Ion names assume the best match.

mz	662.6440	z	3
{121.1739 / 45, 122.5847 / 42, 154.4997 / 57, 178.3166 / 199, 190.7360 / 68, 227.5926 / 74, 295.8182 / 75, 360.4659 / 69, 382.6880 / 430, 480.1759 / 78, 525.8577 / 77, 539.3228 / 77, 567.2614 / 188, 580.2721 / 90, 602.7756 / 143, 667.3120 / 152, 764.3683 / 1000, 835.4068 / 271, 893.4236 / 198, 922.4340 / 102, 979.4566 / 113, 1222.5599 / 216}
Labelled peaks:
y7	764.3683
y7++	382.6880
y8	835.4068
b13	1222.5599
b9	893.4236
b12-H2O++	567.2614
y6	667.3120
b13-H2O++	602.7756
y10	979.4566
y9	922.4340
Sequence: GPRPNQDGANGSAPSNGYAR
Match confidence: very likely
Calculated monoisotopic mass: 1984.9100 Da | Precursor mass error: +0.1 ppm | Explained intensity: 75% | Backbone bonds with an ion: 6 of 19 | Observed mass: 1984.910 Da

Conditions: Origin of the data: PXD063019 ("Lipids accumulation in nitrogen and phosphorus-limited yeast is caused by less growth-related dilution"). Species listed for the study: Yarrowia lipolytica and Rhodotorula toruloides. Sample conditions: strain: IFO0880; material: cells; method: label-free data-dependent acquisition, Orbitrap Fusion Lumos. Protein digestion was performed with trypsin. Fragmentation was carried out by HCD.